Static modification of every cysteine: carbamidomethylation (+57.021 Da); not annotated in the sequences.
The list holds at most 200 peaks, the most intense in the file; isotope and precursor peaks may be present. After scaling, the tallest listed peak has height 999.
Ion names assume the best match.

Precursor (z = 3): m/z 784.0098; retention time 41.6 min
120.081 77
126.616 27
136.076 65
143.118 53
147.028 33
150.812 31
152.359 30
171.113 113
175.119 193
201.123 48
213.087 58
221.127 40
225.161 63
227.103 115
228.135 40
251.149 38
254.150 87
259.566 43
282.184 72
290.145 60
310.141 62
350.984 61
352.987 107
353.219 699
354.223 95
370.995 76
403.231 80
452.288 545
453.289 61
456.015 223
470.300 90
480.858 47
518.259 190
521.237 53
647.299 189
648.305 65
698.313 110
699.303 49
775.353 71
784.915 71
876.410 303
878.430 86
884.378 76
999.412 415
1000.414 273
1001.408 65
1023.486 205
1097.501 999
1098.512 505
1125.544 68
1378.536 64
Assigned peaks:
* 120.081 = immonium F
* 175.119 = y1
* 251.149 = b2
* 290.145 = y2
* 403.231 = y3
* 518.259 = y4
* 647.299 = y5
* 648.305 = y5+i
* 698.313 = b6
* 775.353 = y6
* 876.410 = y7
* 884.378 = b8
* 999.412 = b9
* 1000.414 = b9+i
* 1023.486 = y8
Rank 1: HLANMMGEDPETFTQEDIDR via the M+1 peak
Est. probability: 90%
PTMs: none
Monoisotopic mass: 2348.0049 Da
Matched intensity: 32%
Cleavages seen: 12 of 19
Protein match: Small ribosomal subunit protein uS9m (MRPS9, P82933)
Position in protein: 87-106
Protein's organism: Homo sapiens
Neutral mass: 2349.008 Da (M+1 peak)

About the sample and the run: Sample species: Homo sapiens. Digested with trypsin. Fragmented by HCD.